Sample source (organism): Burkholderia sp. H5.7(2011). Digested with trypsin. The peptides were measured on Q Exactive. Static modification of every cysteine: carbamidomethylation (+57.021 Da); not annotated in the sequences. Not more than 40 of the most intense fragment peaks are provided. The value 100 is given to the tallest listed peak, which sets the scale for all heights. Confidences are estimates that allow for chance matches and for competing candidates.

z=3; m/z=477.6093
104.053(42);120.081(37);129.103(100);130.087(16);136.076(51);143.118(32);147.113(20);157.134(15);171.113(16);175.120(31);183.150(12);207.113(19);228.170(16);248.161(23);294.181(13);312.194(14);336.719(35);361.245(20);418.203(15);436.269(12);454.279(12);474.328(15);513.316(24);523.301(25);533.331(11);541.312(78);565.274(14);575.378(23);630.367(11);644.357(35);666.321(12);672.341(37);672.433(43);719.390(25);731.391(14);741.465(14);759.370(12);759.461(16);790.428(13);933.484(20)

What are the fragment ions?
[(147.11, "y1 +K"), (248.16, "y2 +T"), (361.25, "y3 +L"), (474.33, "y4 +I"), (575.38, "y5 +T"), (672.43, "y6 +P"), (336.72, "y6^2"), (759.46, "y7 +S"), (454.28, "b4"), (541.31, "b5 +S"), (129.10, "y1-18"), (130.09, "y1-17"), (175.12, "b3-18^2"), (436.27, "b4-18"), (523.30, "b5-18"), (513.32, "a5"), (294.18, "internal PTI-18"), (312.19, "internal PTI"), (104.05, "M immonium")]

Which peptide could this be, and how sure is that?
RPLSSMSPTILTK
How sure: very strong

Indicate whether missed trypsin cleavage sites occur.
None were missed.

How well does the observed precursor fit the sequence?
Computed m/z 477.6060, giving +6.8 ppm error.